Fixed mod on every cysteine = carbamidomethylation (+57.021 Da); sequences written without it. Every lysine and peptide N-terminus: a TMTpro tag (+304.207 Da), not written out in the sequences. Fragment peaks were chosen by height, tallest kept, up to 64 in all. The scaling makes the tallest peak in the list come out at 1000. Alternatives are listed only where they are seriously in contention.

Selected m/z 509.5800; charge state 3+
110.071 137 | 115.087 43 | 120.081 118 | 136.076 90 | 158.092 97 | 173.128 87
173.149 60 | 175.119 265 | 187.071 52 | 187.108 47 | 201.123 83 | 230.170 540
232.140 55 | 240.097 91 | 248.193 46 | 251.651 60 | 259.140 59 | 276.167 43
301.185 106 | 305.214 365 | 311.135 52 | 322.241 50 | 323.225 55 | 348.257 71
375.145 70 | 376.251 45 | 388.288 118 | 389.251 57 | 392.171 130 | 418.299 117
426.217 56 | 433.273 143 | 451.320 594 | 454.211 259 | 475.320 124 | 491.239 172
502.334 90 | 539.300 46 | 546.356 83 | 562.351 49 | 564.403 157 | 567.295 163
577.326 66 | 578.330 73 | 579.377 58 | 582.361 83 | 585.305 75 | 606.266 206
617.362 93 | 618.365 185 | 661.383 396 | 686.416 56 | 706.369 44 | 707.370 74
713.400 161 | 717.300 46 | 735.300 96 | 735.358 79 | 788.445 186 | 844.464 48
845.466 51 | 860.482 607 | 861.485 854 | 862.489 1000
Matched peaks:
m/z 175.119: y1 +R
m/z 232.140: y2 +G
m/z 392.171: y3 +C
m/z 491.239: y4 +V
m/z 606.266: y5 +D
m/z 418.299: b1 +L
m/z 475.320: b2 +G
m/z 546.356: b3 +A
m/z 661.383: b4 +D
m/z 158.092: y1-NH3
m/z 375.145: y3-NH3
m/z 717.300: y6-H2O
m/z 305.214: cleaved tag
Suggested sequence: LGADMEDVCGR
Match confidence: almost certain, 99%
Calculated mass: 1525.7190 Da
Precursor mass error: -0.5 ppm
Matched intensity: 22%
Bonds covered: 9 of 10
From protein: Apolipoprotein E (APOE, P02649)
Protein positions: 122-132
Taxon: Homo sapiens
Observed mass: 1525.718 Da
Residues whose order the peaks leave open: M5-E6
Likely also present: QSGESIDIITR [z=3] - y2 276.167, y3 389.251, y4 502.334, b3 577.326, y5 617.362, b4 706.369

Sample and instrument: The sample was taken from Homo sapiens. Digestion protease: trypsin. Instrument used: Orbitrap Exploris 480. Fragmentation used: HCD.